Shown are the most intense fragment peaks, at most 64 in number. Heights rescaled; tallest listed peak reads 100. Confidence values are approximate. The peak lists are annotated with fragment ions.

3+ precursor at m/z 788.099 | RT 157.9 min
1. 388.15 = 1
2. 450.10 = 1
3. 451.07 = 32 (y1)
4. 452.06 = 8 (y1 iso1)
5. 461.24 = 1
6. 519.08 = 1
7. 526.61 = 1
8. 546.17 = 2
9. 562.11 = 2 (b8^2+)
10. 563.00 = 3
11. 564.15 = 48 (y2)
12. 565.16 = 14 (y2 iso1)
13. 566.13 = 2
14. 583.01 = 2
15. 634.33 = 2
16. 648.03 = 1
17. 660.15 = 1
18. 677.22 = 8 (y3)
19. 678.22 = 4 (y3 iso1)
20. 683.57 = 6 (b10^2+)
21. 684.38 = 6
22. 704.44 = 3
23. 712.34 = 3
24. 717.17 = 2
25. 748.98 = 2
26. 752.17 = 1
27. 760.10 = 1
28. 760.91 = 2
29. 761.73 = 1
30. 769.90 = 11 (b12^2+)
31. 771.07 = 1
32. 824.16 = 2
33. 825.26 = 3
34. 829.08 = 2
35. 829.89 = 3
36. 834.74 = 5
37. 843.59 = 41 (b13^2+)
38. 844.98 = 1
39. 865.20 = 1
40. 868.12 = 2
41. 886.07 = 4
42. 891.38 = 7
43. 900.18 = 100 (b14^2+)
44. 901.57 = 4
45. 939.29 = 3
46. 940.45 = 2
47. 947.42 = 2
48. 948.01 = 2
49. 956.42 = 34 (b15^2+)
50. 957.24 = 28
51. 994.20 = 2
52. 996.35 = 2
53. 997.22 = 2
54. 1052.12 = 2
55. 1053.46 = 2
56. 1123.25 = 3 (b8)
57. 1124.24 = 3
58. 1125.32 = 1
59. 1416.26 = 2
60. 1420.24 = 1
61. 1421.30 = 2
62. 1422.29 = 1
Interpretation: (tmtpro)-TLEGSM(ox)IANEGDFIIK(tmtpro)
Match confidence: confident, 99%
Chemical formula: C92[13C]14H174N20[15N]4O33S | Calculated mass: 2361.2747 Da | Share of listed intensity explained: 70% | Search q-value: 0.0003 | Neutral mass: 2361.275 Da | Order not fixed by the main ion series: T1-A8, N9-E10, G11-D12

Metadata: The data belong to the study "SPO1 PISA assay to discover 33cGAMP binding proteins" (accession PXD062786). Sample source (organism): Bacillus phage SPO1. Recorded for this sample: material: phage-infected cell lysate; extract: soluble protein after heat treatment (PISA); multiplexed conditions: buffer control, 3′3′-cGAMP 200 µM, 3′3′-cGG 200 µM; heat gradient 48–58 °C. Enzymatic digestion was performed using trypsin. The instrument in this experiment was Orbitrap Eclipse; ions were fragmented by CID. MS2 resolution: low (0.5 m/z tolerance).